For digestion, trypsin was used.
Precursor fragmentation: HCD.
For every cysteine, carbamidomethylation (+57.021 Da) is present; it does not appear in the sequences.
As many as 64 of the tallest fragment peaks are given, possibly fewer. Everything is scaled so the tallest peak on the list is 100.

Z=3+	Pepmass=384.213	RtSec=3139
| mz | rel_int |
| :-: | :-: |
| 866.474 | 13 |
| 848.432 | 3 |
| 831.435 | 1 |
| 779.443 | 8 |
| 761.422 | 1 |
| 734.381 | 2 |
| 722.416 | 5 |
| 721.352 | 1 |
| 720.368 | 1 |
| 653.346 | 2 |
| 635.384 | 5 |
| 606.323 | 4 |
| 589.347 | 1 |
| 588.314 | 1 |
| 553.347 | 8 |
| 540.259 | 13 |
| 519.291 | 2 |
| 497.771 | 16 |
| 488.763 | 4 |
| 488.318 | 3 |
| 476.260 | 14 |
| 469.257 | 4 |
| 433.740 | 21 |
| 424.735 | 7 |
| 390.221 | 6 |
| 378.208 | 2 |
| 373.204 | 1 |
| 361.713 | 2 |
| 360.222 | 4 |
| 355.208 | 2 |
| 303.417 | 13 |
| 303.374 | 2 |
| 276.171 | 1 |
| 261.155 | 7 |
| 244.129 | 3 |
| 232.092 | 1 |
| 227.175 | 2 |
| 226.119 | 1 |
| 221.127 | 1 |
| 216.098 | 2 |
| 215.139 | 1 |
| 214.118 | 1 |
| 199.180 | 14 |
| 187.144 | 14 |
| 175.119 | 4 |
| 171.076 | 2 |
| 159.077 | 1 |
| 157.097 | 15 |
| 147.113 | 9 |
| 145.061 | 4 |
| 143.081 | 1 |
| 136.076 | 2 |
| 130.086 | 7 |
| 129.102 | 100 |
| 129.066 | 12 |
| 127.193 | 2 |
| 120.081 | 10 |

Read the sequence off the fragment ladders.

The precursor ion at m/z 384.213 carries charge 3+, so its neutral mass is 1149.617 Da.

y ladder, starting at 19.018 for water plus a proton, read from the C-terminus:
y1 147.113: +128.095 = K
y2 261.155: +114.042 = N
y3 360.222: +99.067 = V
y4 488.318: +128.096 = K
y5 635.384: +147.066 = F
y6 722.416: +87.032 = S
y7 779.443: +57.027 = G
y8 866.474: +87.031 = S
How far from the last y ion to MH+? 284.15 = perhaps Q + R (order unknown)

Beginning at a proton (1.007), read the b ions from the N-terminus:
b? 157.097: +156.090 = perhaps R, or G + V (order unknown)
b? 214.118: +57.021 = G

b 214.118 plus y 866.474 differs from the neutral mass plus two protons by 71.04 = A

So far the sequence reads <gap 156.090>GASGSFKVNK, with masses in place of the unread parts.

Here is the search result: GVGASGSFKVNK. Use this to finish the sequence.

GV accounts for the 156.090 gap (calc. 156.090).
Whole peptide: calculated 1149.614 Da, measured 1149.617.

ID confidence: 99%
Assigned peaks:
m/z 120.081: Imm-F
m/z 129.066: int GA
m/z 129.102: a2
m/z 130.086: y1-NH3
m/z 145.061: int SG
m/z 147.113: y1
m/z 157.097: b2
m/z 159.077: int AS
m/z 214.118: b3
m/z 216.098: int GAS
m/z 232.092: int SGS
m/z 244.129: y2-NH3
m/z 261.155: y2
m/z 276.171: int FK
m/z 360.222: y3
m/z 361.713: y6(2+)
m/z 378.208: prec-H2O(3+)
m/z 390.221: y7(2+)
m/z 424.735: y8-H2O(2+)
m/z 433.740: y8(2+)
m/z 469.257: y9(2+)
m/z 488.318: y4
m/z 488.763: y10-H2O(2+)
m/z 497.771: y10(2+)
m/z 635.384: y5
m/z 722.416: y6
m/z 761.422: y7-H2O
m/z 779.443: y7
m/z 866.474: y8